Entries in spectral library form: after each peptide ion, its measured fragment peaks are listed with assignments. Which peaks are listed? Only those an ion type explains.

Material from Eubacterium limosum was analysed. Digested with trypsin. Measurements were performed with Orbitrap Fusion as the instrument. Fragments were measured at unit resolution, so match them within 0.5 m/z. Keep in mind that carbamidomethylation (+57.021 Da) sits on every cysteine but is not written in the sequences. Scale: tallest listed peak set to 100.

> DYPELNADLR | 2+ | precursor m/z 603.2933
mz 464.34 abund 100 "y8^2+"
mz 927.55 abund 19 "y8"
mz 928.51 abund 5 "y8 isotope"
mz 288.34 abund 5 "y2"
mz 251.16 abund 3 "a2"
mz 474.25 abund 3 "y4"
mz 403.37 abund 3 "y3"
mz 588.25 abund 2 "y5"
mz 701.29 abund 2 "y6"
mz 803.43 abund 2 "b7"
Estimated confidence: very high, 99%

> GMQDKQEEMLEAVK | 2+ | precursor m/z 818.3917
mz 809.16 abund 100 "precursor-18^2+"
mz 715.63 abund 62 "y12-18^2+"
mz 1076.61 abund 50 "y9"
mz 1319.76 abund 50 "y11"
mz 660.48 abund 42 "y11^2+ or b11^2+"
mz 603.05 abund 32 "y10^2+"
mz 1077.55 abund 21 "b9"
mz 948.62 abund 17 "y8"
mz 1204.70 abund 17 "y10"
mz 946.59 abund 14 "b8"
mz 317.27 abund 14 "b3 or y3"
mz 1320.84 abund 13 "y11 isotope"
mz 1489.80 abund 11 "b13"
mz 949.57 abund 11 "y8 isotope"
mz 688.28 abund 10 "b6"
mz 1190.76 abund 9 "b10"
mz 690.47 abund 9 "y6"
mz 790.26 abund 9 "y13^2+"
mz 1490.65 abund 8 "b13 isotope"
mz 930.61 abund 8 "y8-18"
mz 695.93 abund 8 "b12^2+"
mz 724.42 abund 7 "y12^2+"
mz 1390.77 abund 7 "b12"
Estimated confidence: very high, 99%

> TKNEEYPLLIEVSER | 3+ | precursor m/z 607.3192
mz 544.97 abund 100 "b9^2+"
mz 666.07 abund 91 "b11^2+"
mz 619.40 abund 79 "y5"
mz 732.44 abund 62 "y6"
mz 759.15 abund 61 "b13^2+"
mz 715.59 abund 61 "b12^2+"
mz 490.31 abund 54 "y4"
mz 391.28 abund 45 "y3"
mz 488.39 abund 40 "b8^2+"
mz 765.41 abund 33 "b6"
mz 528.50 abund 27 "y9^2+"
mz 733.46 abund 25 "y6 isotope"
mz 845.55 abund 24 "y7"
mz 304.24 abund 23 "y2"
mz 366.86 abund 20 "y6^2+"
mz 975.52 abund 19 "b8"
mz 620.36 abund 18 "y5 isotope"
mz 1088.66 abund 16 "b9"
mz 823.64 abund 15 "b14^2+"
Estimated confidence: very high, 99%

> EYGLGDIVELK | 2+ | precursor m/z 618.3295
mz 773.49 abund 100 "y7"
mz 609.40 abund 56 "precursor-18^2+"
mz 774.46 abund 38 "y7 isotope"
mz 389.27 abund 32 "y3"
mz 488.33 abund 30 "y4"
mz 829.40 abund 29 "b8-18"
mz 445.23 abund 29 "b4-18"
mz 730.39 abund 24 "b7-18"
mz 1071.63 abund 20 "b10-18"
mz 601.46 abund 20 "y5"
mz 943.60 abund 18 "y9"
mz 472.49 abund 17 "y9^2+"
mz 958.54 abund 16 "b9-18"
mz 698.42 abund 13 "y6-18"
mz 716.38 abund 13 "y6"
mz 260.26 abund 12 "y2"
mz 371.23 abund 12 "y3-18"
mz 731.40 abund 11 "b7-18 isotope"
mz 502.28 abund 10 "b5-18"
mz 607.26 abund 10 "a6"
mz 959.53 abund 10 "b9-18 isotope"
mz 830.39 abund 9 "b8-18 isotope"
mz 944.63 abund 9 "y9 isotope"
mz 976.53 abund 8 "b9"
mz 720.46 abund 6 "a7"
mz 275.14 abund 6 "b2-18"
mz 602.40 abund 6 "y5 isotope"
mz 390.24 abund 5 "y3 isotope"
mz 446.17 abund 5 "b4-18 isotope"
mz 463.32 abund 5 "b4"
Estimated confidence: very high, 99%

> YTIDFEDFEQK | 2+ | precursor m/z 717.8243
mz 709.14 abund 100 "precursor-18^2+"
mz 1170.59 abund 44 "y9"
mz 1057.52 abund 40 "y8"
mz 795.40 abund 26 "y6"
mz 942.44 abund 26 "y7"
mz 1058.54 abund 19 "y8 isotope"
mz 1171.60 abund 18 "y9 isotope"
mz 666.34 abund 18 "y5"
mz 585.97 abund 18 "y9^2+"
mz 493.28 abund 11 "b4"
mz 943.45 abund 10 "y7 isotope"
mz 265.24 abund 10 "b2"
mz 551.37 abund 9 "y4"
mz 360.19 abund 9 "b3-18"
mz 796.38 abund 8 "y6 isotope"
mz 751.42 abund 8 "b6-18"
mz 1288.63 abund 7 "b10"
mz 622.34 abund 7 "b5-18"
mz 386.22 abund 7 "y3-18"
mz 612.31 abund 6 "a5"
mz 884.44 abund 6 "b7"
mz 237.16 abund 6 "a2"
mz 247.09 abund 5 "b2-18"
mz 667.35 abund 5 "y5 isotope"
mz 640.28 abund 5 "b5"
mz 769.47 abund 4 "b6"
mz 404.34 abund 4 "y3"
mz 1013.45 abund 4 "b8-18"
mz 1289.60 abund 4 "b10 isotope"
mz 1142.51 abund 4 "b9-18"
mz 1031.49 abund 3 "b8"
Estimated confidence: very high, 99%